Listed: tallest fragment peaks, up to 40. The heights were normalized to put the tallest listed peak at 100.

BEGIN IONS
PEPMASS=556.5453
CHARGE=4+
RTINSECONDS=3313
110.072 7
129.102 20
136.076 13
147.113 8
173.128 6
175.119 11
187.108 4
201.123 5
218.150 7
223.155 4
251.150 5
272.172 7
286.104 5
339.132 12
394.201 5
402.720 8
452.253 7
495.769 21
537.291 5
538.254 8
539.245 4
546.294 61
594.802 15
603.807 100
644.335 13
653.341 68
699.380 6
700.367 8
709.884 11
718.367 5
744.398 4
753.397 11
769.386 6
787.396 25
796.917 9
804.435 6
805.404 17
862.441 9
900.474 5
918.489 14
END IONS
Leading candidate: KVSQSTSSLVDTSVSTTSRPR, probability 99%
PTMs: none
Formula: C90H159N29O36
Calculated monoisotopic mass: 2222.1503 Da
Backbone bonds with an ion: 11 of 20
Species: Mus musculus
Residues the ladder does not order: K1-T6, S15-R19
Fragment annotation: 603.807 [y11(2+)] | 653.341 [y12(2+)] | 546.294 [y10(2+)] | 787.396 [b8-H2O] | 495.769 [y9(2+)] | 805.404 [b8] | 594.802 [y11-H2O(2+)] | 918.489 [b9] | 644.335 [y12-H2O(2+)] | 753.397 [y14(2+)] | 709.884 [y13(2+)] | 175.119 [y1] | 796.917 [y15(2+)] | 402.720 [y7(2+)] | 700.367 [b7-H2O] | 272.172 [y2] | 452.253 [y8(2+)] | 804.435 [y7] | 173.128 [internal-SL-CO] | 900.474 [b9-H2O] | 201.123 [internal-SL] | 537.291 [y10-H2O(2+)] | 394.201 [b8-H2O(2+)] | 718.367 [b7] | 187.108 [internal-VS] | 744.398 [y14-H2O(2+)]

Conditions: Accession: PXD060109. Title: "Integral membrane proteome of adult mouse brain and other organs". The sample under study is from Mus musculus. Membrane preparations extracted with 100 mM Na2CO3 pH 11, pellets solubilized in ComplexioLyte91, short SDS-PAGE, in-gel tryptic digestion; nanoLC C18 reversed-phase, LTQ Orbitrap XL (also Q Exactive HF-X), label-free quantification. Protein cleavage by trypsin.